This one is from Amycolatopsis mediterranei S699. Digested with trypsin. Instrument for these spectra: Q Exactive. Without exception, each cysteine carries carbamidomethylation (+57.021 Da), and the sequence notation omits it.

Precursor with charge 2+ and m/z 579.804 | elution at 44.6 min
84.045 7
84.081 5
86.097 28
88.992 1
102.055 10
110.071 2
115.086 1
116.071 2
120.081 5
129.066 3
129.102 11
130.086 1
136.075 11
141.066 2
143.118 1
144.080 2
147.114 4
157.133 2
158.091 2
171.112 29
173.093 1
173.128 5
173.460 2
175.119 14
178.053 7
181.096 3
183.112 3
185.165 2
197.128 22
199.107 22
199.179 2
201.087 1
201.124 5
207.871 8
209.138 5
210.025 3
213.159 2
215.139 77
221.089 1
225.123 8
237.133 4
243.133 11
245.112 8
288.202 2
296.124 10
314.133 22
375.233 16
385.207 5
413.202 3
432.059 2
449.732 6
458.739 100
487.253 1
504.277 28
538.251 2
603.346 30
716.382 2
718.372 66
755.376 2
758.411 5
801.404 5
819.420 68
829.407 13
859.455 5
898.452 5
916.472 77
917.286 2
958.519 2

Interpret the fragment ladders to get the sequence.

The precursor ion at m/z 579.804 carries charge 2+, so its neutral mass is 1157.593 Da.

Start at 19.018 (water plus a proton) and follow the y series from the C-terminus:
y1 175.119: +156.101 = R
y2 288.202: +113.083 = L/I
y3 375.233: +87.031 = S
y4 504.277: +129.044 = E
y5 603.346: +99.069 = V
y6 718.372: +115.026 = D
y7 819.420: +101.048 = T
y8 916.472: +97.052 = P
Gap between the last y ion and the whole peptide (MH+): 242.13 = a gap that could be E + L/I, or K + N

These steps get as far as {242.13}PTDVESLR, leaving the gaps open. L is written for L/I.

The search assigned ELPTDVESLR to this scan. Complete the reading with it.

EL weighs 242.127, for the gap of 242.13.
Its calculated mass is 1157.593 Da, and the precursor gives 1157.593.

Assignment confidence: 99%
Interpreted peaks: 84.05 [E-H2O immonium], 86.10 [L/I immonium], 102.06 [a(1)], 158.09 [y(1)-NH3], 171.11 [internal-PT-CO], 173.13 [internal-SL-CO], 175.12 [y(1)], 181.10 [internal-PT-H2O], 183.11 [internal-SL-H2O], 199.11 [internal-PT], 201.12 [internal-SL], 215.14 [a(2)], 225.12 [b(2)-H2O], 243.13 [b(2)], 288.20 [y(2)], 296.12 [internal-PTD-H2O], 314.13 [internal-PTD], 375.23 [y(3)], 413.20 [internal-PTDV], 449.73 [y(8)-H2O 2+], 458.74 [y(8) 2+], 487.25 [y(4)-NH3], 504.28 [y(4)], 538.25 [b(5)-H2O], 603.35 [y(5)], 718.37 [y(6)], 801.40 [y(7)-H2O], 819.42 [y(7)], 916.47 [y(8)]